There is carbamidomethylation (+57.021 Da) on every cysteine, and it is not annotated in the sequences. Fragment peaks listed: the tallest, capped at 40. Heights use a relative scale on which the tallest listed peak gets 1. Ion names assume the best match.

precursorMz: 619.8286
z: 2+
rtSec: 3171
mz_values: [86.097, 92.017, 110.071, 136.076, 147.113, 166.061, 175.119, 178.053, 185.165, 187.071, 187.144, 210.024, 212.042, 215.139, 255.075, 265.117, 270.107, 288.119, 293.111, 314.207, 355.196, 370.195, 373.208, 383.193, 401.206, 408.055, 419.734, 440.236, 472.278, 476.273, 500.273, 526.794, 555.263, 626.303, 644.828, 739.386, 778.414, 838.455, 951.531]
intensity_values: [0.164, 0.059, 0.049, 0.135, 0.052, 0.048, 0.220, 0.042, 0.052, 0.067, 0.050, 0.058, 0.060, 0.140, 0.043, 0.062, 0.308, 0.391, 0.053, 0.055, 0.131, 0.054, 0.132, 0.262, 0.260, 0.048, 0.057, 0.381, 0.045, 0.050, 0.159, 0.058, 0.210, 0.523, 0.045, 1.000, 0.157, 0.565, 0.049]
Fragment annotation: 175.119 y(1) +R; 440.236 y(3) +HQ; 555.263 y(4) +D; 626.303 y(5) +A; 739.386 y(6) +I; 370.195 y(6)++; 838.455 y(7) +V; 419.734 y(7)++; 951.531 y(8) +L; 476.273 y(8)++; 526.794 y(9)++ +T; 187.071 b(2) +AD; 288.119 b(3) +T; 401.206 b(4) +L; 500.273 b(5) +V; 270.107 b(3)-H2O; 383.193 b(4)-H2O; 373.208 a(4); 472.278 a(5); 187.144 TL-CO internal; 215.139 TL internal; 314.207 TLV internal; 86.097 Imm-L/I; 110.071 Imm-H
ID: ADTLVIADHQR, 0.99
Calculated monoisotopic mass: 1237.6415 Da | Error: +0.9 ppm | Cleavages seen: 8 of 10 | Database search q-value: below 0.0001 | Source protein: Phenylalanine--tRNA ligase beta subunit (pheT, Q9I0A4) | Position in protein: 298-308 | Measured neutral mass: 1237.643 Da

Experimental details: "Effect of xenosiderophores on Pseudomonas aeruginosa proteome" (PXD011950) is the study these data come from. Derived from Pseudomonas aeruginosa PAO1. Sample details: strain: PAO1; material: cell lysate; medium: iron-starvation medium. Digestion protease: trypsin. Data were collected on Q Exactive.